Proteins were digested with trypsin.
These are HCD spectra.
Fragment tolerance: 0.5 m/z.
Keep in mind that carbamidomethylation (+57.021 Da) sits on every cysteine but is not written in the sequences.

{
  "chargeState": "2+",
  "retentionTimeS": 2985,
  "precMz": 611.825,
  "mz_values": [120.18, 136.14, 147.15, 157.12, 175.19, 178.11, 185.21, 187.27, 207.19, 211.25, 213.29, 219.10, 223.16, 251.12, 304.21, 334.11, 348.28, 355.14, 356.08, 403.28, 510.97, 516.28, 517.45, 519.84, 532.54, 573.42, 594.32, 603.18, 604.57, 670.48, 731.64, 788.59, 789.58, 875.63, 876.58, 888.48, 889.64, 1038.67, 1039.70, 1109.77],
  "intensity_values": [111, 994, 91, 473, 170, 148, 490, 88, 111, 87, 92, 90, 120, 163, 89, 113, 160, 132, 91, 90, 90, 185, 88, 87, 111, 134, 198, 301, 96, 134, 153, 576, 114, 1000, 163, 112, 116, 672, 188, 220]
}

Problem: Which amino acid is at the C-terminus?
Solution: It is arginine (R).

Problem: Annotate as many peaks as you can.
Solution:
- 136.14: imm. Y
- 157.12: a2 or y1-18
- 175.19: y1
- 185.21: b2
- 304.21: y2
- 348.28: b3
- 403.28: y3
- 516.28: y4
- 519.84: y9^2+
- 603.18: p-18^2+
- 731.64: y6
- 788.59: y7
- 789.58: y7 13C
- 875.63: y8
- 876.58: y8 13C
- 1038.67: y9
- 1039.70: y9 13C
- 1109.77: y10

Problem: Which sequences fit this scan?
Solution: LAYSGQSIVER (0.99)

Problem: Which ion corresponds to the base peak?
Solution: The peak at m/z 875.63 belongs to y8, i.e. the last 8 residues (SGQSIVER), charge 1+.

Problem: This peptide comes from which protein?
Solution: Peptide ABC transporter, periplasmic peptide-binding protein, putative (DR_0363, Q9RXF0), residues 186 to 196.

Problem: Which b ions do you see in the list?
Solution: b2 and b3.

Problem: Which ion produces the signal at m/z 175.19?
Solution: The signal at m/z 175.19 is annotated y1: the last residue (R), charge 1+.